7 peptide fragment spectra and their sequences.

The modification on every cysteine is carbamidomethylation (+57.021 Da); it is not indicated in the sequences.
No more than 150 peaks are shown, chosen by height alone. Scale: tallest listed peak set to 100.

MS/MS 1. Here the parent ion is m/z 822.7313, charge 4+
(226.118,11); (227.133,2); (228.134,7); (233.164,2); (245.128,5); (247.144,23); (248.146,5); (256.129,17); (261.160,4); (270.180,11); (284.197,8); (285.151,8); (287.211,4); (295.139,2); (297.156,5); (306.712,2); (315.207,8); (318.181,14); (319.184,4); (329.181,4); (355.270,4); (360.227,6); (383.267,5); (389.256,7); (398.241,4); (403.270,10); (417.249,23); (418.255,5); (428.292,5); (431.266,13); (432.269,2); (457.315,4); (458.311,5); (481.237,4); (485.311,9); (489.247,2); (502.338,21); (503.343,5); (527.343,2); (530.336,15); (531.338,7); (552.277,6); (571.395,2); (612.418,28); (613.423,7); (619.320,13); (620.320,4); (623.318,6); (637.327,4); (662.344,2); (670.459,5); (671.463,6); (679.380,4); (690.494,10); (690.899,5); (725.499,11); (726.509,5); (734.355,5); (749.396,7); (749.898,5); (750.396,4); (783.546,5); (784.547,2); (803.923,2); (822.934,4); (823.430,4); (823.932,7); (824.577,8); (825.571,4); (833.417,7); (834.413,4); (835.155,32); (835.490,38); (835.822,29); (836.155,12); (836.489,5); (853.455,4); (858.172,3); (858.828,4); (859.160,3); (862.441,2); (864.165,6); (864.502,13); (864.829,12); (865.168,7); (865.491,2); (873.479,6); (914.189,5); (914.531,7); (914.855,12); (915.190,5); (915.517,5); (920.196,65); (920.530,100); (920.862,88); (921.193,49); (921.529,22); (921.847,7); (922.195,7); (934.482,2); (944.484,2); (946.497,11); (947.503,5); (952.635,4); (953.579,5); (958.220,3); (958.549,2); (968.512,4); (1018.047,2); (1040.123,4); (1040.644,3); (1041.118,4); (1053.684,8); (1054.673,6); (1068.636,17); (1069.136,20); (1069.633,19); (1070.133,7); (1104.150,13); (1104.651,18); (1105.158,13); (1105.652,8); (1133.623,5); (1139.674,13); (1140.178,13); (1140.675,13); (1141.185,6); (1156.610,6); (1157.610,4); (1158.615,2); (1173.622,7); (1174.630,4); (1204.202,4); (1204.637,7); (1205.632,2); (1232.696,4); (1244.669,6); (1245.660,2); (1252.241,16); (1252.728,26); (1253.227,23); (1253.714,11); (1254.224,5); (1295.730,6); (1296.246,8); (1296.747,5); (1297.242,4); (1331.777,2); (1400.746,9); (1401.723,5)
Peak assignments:
- y(5), 612.418
- y(5)^2, 306.712
- y(6), 725.499
- y(7), 824.577
- y(8), 952.635
- y(9), 1053.684
- y(9)^2, 527.343
- y(19)^2, 1040.123
- y(20)^2, 1068.636
- y(21)^2, 1104.150
- y(22)^2, 1139.674
- y(24)^2, 1252.241
- y(24)^3, 835.155
- y(25)^2, 1295.730
- y(25)^3, 864.165
- y(27)^3, 920.196
- b(2), 247.144
- b(3), 360.227
- b(4), 417.249
- b(5), 530.336
- b(9)-H2O, 864.502
- a(4), 389.256
- a(5), 502.338
- int(PQ), 226.118
- int(QV), 228.134
- int(FL-CO), 233.164
- int(PAS), 256.129
- int(FL), 261.160
- int(LGL), 284.197
- int(PQA), 297.156
- int(FLG), 318.181
- int(VTQ), 329.181
- int(FLGL), 431.266
- int(PASPQ), 481.237
- int(PASPQA), 552.277
- b(2) isotope, 248.146
- int(FLG) isotope, 319.184
- b(4) isotope, 418.255
- int(FLGL) isotope, 432.269
- a(5) isotope, 503.343
- b(5) isotope, 531.338
- y(5) isotope, 613.423
- y(24)^3 isotope, 835.490
- y(24)^3 2nd isotope, 835.822
- y(24)^3 3rd isotope, 836.155
- y(27)^3 isotope, 920.530
- y(27)^3 2nd isotope, 920.862
- y(27)^3 3rd isotope, 921.193
- y(20)^2 isotope, 1069.136
- y(20)^2 2nd isotope, 1069.633
- y(20)^2 3rd isotope, 1070.133
- y(21)^2 isotope, 1104.651
- y(21)^2 2nd isotope, 1105.158
- y(21)^2 3rd isotope, 1105.652
- y(22)^2 isotope, 1140.178
- y(22)^2 2nd isotope, 1140.675
- y(22)^2 3rd isotope, 1141.185
Matches:
1. VFLGLPASPQAAGGGFVRPAELVTQVLPIVKR: very likely
Error: +1.3 ppm | Neutral mass: 3286.896 Da | Stretches of unproven order: V1-F2, P6-A7, P9-Q10, G14-V23, P28-R32

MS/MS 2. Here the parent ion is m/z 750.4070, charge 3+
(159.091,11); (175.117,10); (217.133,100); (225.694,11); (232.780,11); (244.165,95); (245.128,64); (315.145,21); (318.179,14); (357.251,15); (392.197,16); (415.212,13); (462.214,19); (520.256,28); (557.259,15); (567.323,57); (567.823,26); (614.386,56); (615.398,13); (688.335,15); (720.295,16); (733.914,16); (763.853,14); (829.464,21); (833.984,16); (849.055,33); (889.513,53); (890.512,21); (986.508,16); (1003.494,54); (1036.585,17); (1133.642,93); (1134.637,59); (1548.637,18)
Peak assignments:
- y(2), 244.165
- y(3), 357.251
- y(6), 614.386
- y(8), 889.513
- y(9), 1036.585
- y(10), 1133.642
- y(10)^2, 567.323
- b(3), 318.179
- b(8), 1003.494
- int(PF-CO), 217.133
- int(PF), 245.128
- int(WQ), 315.145
- int(PFF), 392.197
- int(FWQ), 462.214
- int(PFFQ), 520.256
- imm(W), 159.091
- y(10)^2 isotope, 567.823
- y(8) isotope, 890.512
- y(10) isotope, 1134.637
Matches:
1. GIFWQEELIPFFQSVALPK: very likely
Error: +2.6 ppm | Neutral mass: 2248.199 Da | Stretches of unproven order: G1-F3, W4-L8, F12-Q13, S14-A16, P18-K19

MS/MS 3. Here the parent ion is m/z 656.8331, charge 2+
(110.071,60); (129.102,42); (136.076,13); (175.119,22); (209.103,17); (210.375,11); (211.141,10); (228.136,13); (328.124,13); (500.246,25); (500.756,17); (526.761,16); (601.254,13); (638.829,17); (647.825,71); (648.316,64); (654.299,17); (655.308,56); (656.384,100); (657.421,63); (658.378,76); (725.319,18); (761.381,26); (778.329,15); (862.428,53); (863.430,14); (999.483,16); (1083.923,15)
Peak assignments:
- y(1), 175.119
- y(7), 761.381
- y(8), 862.428
- y(9), 999.483
- y(9)^2, 500.246
- y(10)-H2O^2, 526.761
- precursor-H2O^2, 647.825
- precursor-NH3^2, 648.316
- imm(H), 110.071
- y(8) isotope, 863.430
Matches:
1. EIAHTIANSSNR: very likely
Error: -1.1 ppm | Neutral mass: 1311.652 Da | Stretches of unproven order: E1-A3, I6-N11

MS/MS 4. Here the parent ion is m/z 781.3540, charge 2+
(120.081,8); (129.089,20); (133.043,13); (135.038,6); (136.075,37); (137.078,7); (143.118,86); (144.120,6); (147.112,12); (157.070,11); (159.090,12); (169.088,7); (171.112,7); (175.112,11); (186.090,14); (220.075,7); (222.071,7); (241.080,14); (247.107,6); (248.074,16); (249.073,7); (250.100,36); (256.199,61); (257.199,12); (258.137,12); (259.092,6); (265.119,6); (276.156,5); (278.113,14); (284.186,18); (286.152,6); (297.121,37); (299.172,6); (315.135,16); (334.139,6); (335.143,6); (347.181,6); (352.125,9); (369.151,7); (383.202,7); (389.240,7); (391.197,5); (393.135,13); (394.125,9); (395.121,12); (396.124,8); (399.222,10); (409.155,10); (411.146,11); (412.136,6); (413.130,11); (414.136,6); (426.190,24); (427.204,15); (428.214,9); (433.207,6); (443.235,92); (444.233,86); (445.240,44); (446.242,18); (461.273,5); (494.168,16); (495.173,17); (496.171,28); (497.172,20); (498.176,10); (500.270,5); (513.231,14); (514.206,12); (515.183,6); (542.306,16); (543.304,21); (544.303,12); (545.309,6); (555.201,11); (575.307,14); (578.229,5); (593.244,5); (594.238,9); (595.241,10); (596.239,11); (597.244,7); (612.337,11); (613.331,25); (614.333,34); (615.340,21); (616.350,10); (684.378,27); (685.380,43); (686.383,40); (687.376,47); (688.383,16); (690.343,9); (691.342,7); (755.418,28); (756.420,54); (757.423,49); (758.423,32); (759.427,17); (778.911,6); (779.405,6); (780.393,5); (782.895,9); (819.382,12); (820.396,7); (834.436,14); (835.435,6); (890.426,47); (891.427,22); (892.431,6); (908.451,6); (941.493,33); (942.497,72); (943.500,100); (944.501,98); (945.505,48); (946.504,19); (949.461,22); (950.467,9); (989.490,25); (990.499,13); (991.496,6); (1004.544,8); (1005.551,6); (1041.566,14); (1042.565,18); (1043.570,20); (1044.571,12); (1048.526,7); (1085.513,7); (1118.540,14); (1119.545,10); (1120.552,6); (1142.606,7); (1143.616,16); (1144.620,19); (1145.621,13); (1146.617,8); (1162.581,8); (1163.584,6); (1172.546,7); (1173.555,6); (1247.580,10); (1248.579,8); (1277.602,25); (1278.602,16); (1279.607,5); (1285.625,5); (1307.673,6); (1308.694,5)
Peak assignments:
- y(1), 147.112
- y(2), 276.156
- y(3), 389.240
- y(5), 690.343
- y(6), 819.382
- y(7), 890.426
- y(8), 989.490
- y(9), 1118.540
- y(10), 1247.580
- b(3), 315.135
- b(3)-H2O, 297.121
- b(5)-H2O, 555.201
- imm(W), 159.090
- y(5) isotope, 691.342
- y(7) isotope, 891.427
- y(7) 2nd isotope, 892.431
- y(8) isotope, 990.499
- y(8) 2nd isotope, 991.496
- y(9) isotope, 1119.545
- y(9) 2nd isotope, 1120.552
- y(10) isotope, 1248.579
Matches:
1. EGQEEVAEDWLEK: very likely
Error: -0.6 ppm | Neutral mass: 1560.693 Da | Stretches of unproven order: E1-Q3, D9-W10

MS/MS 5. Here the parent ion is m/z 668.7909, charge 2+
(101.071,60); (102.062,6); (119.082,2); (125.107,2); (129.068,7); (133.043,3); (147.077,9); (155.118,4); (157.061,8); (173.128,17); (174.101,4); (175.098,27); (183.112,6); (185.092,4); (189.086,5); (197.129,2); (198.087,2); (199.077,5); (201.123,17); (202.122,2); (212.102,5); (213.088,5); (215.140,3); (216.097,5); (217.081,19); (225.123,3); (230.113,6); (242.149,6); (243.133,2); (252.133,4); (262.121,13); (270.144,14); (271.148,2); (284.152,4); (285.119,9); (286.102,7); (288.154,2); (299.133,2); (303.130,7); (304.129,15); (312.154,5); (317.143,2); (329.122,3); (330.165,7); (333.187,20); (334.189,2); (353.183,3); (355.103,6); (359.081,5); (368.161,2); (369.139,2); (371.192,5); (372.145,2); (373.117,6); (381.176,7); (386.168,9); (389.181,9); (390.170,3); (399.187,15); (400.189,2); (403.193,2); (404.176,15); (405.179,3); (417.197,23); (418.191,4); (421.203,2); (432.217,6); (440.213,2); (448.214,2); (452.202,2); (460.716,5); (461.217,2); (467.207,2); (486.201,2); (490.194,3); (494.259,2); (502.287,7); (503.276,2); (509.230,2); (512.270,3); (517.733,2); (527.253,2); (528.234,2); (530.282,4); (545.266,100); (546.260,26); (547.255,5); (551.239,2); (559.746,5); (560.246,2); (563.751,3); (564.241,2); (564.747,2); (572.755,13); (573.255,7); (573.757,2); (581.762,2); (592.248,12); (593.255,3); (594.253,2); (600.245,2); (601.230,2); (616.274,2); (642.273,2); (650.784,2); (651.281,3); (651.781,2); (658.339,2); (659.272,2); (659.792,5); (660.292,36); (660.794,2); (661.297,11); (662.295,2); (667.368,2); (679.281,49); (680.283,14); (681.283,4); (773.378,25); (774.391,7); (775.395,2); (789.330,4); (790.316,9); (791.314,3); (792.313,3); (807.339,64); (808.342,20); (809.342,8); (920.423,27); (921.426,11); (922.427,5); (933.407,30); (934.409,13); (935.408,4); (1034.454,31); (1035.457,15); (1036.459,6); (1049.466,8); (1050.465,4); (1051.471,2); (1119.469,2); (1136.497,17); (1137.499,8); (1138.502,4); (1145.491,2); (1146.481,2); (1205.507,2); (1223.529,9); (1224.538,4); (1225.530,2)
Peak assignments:
- y(3), 333.187
- y(4), 448.214
- y(5), 545.266
- y(6), 660.292
- y(7), 773.378
- y(8), 933.407
- y(8)^2, 467.207
- y(9), 1034.454
- y(9)^2, 517.733
- y(10)^2, 581.762
- b(3), 303.130
- b(4), 404.176
- b(7), 792.313
- y(5)-H2O, 527.253
- y(10)-NH3, 1145.491
- y(10)-H2O^2, 572.755
- y(11)-H2O^2, 616.274
- b(2)-H2O, 157.061
- b(3)-H2O, 285.119
- b(3)-NH3, 286.102
- b(4)-H2O, 386.168
- a(2), 147.077
- precursor-H2O^2, 659.792
- int(SQT-H2O), 299.133
- int(SQT), 317.143
- int(CLDP), 486.201
- int(TCLD), 490.194
- imm(Q), 101.071
- imm(C(cam)), 133.043
- y(3) isotope, 334.189
- b(4) isotope, 405.179
- y(10)-H2O^2 isotope, 573.255
- y(10)-H2O^2 2nd isotope, 573.757
- y(6) isotope, 661.297
- y(6) 2nd isotope, 662.295
- y(8) isotope, 934.409
- y(8) 2nd isotope, 935.408
- y(9) isotope, 1035.457
- y(9) 2nd isotope, 1036.459
Matches:
1. SSQTCLDPDASR: near certain
Error: -3.9 ppm | Neutral mass: 1335.567 Da | Stretches of unproven order: A10-R12

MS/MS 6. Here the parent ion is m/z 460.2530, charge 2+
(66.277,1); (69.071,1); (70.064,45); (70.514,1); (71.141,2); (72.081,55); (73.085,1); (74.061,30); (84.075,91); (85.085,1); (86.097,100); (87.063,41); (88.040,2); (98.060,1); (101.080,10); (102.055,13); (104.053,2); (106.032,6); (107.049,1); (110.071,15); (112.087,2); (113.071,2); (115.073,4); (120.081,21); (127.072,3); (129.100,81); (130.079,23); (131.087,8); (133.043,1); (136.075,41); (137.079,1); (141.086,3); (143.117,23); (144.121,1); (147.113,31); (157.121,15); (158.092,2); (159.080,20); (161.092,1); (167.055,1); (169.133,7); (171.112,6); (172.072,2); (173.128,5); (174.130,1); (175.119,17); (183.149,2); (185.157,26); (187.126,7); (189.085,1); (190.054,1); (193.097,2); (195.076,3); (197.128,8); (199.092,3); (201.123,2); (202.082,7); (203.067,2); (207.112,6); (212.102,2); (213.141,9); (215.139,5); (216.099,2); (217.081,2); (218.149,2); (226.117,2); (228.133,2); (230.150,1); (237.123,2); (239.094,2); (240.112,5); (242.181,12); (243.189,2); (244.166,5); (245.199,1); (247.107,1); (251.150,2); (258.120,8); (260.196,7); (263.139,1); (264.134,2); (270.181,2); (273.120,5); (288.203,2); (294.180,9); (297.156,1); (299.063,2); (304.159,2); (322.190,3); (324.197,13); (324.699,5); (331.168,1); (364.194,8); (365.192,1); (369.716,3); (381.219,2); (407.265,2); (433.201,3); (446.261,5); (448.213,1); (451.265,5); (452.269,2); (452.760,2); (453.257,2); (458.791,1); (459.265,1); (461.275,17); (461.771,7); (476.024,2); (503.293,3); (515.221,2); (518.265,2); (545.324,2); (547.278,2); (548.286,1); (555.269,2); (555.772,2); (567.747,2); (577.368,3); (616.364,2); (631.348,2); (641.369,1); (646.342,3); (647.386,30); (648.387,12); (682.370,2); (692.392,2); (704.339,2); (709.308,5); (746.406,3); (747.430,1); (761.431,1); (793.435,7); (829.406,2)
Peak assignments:
- y(1), 175.119
- y(2), 288.203
- y(3), 451.265
- y(5), 647.386
- y(5)^2, 324.197
- y(6), 761.431
- y(6)^2, 381.219
- b(3), 273.120
- y(1)-NH3, 158.092
- a(1), 74.061
- imm(P), 70.064
- imm(V), 72.081
- imm(L/I), 86.097
- imm(R-NH3), 112.087
- imm(Y), 136.075
- imm(V) isotope, 73.085
- imm(Y) isotope, 137.079
- y(5)^2 isotope, 324.699
- y(3) isotope, 452.269
- y(5) isotope, 648.387
Matches:
1. TGNPVYLR: very likely
Error: -0.9 ppm | Neutral mass: 918.491 Da | Stretches of unproven order: T1-G2, P4-V5

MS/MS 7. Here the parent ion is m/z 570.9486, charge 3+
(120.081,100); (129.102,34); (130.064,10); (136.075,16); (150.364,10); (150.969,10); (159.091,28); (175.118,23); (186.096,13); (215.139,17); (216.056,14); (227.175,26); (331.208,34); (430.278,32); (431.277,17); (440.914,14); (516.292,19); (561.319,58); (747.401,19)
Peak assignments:
- y(1), 175.118
- y(3), 331.208
- y(4), 430.278
- y(5), 561.319
- y(6), 747.401
- imm(F), 120.081
- imm(W), 159.091
- y(4) isotope, 431.277
Matches:
1. AKEPEFFDWMVGVR: very likely
Error: +0.2 ppm | Neutral mass: 1709.824 Da | Stretches of unproven order: A1-D8, G12-V13

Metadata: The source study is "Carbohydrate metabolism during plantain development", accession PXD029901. This sample is of Musa AAB Group origin. Sample details: material: fruit pulp; extract: phenol extraction, ammonium acetate precipitation, tryptic digest. Digest: trypsin. The instrument used was Q Exactive.